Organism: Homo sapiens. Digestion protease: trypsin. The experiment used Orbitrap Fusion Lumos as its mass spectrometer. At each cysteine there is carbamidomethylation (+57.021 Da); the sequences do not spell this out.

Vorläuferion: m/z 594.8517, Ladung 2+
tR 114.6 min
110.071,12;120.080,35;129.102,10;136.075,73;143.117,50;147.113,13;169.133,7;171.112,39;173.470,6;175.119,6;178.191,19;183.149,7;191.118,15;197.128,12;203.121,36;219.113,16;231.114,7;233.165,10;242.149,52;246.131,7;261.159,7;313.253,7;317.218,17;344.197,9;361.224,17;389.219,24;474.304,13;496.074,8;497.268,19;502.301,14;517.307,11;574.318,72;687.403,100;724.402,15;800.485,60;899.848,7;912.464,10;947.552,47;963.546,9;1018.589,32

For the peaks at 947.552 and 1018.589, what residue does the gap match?
A difference of 71.037 is observed; it matches alanine (A), residue mass 71.037.

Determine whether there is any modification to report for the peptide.
Negative.

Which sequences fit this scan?
GLAFILGAEGIK (0.99)

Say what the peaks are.
immonium F at 120.080 | y(1)-H2O at 129.102 | a(2) at 143.117 | y(1) at 147.113 | b(2) at 171.112 | internal AF-CO at 191.118 | internal AF at 219.113 | internal FI-CO at 233.165 | b(3) at 242.149 | internal FI at 261.159 | y(3) at 317.218 | a(4) at 361.224 | b(4) at 389.219 | a(5) at 474.304 | b(5) at 502.301 | y(6) at 574.318 | y(7) at 687.403 | y(8) at 800.485 | y(9) at 947.552 | y(10) at 1018.589

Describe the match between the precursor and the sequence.
Theory gives m/z 594.8530; the error is then -2.2 ppm.

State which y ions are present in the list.
y1, y3, y6, y7, y8, y9 and y10.

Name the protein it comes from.
Brefeldin A-inhibited guanine nucleotide-exchange protein 3 (ARFGEF3, Q5TH69), residues 890 to 901.